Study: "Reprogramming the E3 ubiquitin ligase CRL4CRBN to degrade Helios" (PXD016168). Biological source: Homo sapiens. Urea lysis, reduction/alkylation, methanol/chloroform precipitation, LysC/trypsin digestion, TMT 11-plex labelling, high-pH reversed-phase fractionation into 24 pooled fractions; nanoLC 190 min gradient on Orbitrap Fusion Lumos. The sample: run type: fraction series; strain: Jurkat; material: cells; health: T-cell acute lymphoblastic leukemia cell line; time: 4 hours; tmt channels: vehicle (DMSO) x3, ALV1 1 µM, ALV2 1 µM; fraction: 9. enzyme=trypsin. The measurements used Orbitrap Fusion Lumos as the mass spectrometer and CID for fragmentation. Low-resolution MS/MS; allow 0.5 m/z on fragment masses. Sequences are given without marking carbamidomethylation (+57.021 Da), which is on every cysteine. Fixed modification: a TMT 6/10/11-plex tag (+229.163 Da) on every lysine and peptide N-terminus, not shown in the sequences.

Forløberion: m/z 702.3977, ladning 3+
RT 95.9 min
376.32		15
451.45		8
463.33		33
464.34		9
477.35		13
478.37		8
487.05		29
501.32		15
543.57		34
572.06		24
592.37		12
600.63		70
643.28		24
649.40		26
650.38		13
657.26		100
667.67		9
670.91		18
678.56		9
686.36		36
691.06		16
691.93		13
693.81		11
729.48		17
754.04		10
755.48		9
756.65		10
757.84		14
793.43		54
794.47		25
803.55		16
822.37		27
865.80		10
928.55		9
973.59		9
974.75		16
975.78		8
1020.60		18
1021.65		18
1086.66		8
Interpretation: RDVPGFAIGGLSGGESK
Match probability: 0.99
Calculated monoisotopic mass: 2104.1682 Da; Precursor error: +1.4 ppm; Cleavages seen: 11 of 16; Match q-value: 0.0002; Protein: Queuine tRNA-ribosyltransferase catalytic subunit 1 (QTRT1, Q9BXR0); Position in protein: 220-236; Organism: Homo sapiens; Measured neutral mass: 2104.171 Da; Order taken from the database: R1-D2, V3-F6, S12-G13
Assigned peaks: y1 376.32, y2 463.33, y3 592.37, y4 649.40, y6 793.43, y9 1020.60, b2 501.32, b6^2+ 451.45, b7^2+ 487.05, b8^2+ 543.57, b9^2+ 572.06, b10^2+ 600.63, b11^2+ 657.26, b16^2+ 865.80, y2 isotope 464.34, y4 isotope 650.38, y6 isotope 794.47